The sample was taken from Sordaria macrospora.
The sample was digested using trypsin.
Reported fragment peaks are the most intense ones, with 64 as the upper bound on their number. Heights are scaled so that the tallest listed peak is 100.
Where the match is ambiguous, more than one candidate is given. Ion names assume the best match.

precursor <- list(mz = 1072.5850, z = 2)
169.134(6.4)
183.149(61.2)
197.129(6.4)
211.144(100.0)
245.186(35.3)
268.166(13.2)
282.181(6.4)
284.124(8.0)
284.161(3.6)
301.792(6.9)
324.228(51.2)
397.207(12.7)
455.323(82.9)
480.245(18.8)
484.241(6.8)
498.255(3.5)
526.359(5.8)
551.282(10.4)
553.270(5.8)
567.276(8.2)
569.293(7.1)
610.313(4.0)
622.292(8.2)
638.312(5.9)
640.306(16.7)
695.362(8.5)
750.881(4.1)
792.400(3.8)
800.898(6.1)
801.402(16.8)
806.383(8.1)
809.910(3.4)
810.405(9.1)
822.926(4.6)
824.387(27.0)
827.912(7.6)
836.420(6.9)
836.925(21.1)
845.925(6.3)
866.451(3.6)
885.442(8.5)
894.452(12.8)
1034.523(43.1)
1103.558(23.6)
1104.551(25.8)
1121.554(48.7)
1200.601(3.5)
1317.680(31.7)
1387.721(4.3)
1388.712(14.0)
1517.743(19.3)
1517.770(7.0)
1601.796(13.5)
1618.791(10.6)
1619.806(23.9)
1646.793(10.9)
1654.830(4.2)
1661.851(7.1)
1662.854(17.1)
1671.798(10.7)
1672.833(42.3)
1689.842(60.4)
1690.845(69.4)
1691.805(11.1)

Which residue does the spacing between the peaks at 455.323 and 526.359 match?
A gap of 71.036 fits alanine (A), residue mass 71.037.

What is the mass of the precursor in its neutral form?
Neutral mass = 2 × (m/z − 1.00728) = 2143.155 Da.

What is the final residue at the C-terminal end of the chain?
Residue: leucine or isoleucine (L/I).

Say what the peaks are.
y2 +IL: 245.186
y4 +PI: 455.323
y5 +A: 526.359
b6: 553.270
b7 +S: 640.306
b9 +PS: 824.387
b11 +PI: 1034.523
b12 +S: 1121.554
b14 +PV: 1317.680
b15 +A: 1388.712
b16 +E: 1517.770
b17 +T: 1618.791
b17²⁺: 809.910
b18 +A: 1689.842
b7-H2O: 622.292
b9-H2O: 806.383
b12-H2O: 1103.558
b13-H2O: 1200.601
b17-H2O²⁺: 800.898
b18-H2O²⁺: 836.420
a18: 1661.851
internal PVA: 268.166
internal API: 282.181
internal SPV: 284.161
internal PII: 324.228
internal PVAE: 397.207
internal PVAET: 498.255
internal PVAETA: 569.293
b18 isotope: 1690.845

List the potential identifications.
  ATAAHTSPSPISPVAETAPIIL (99%)

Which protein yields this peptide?
glucosamine-6-phosphate deaminase (SMACR_03835, A0A8S8ZHP8), residues 296 to 317.

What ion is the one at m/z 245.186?
mz=245.186; ion=y2; description=the last 2 residues (IL), charge 1+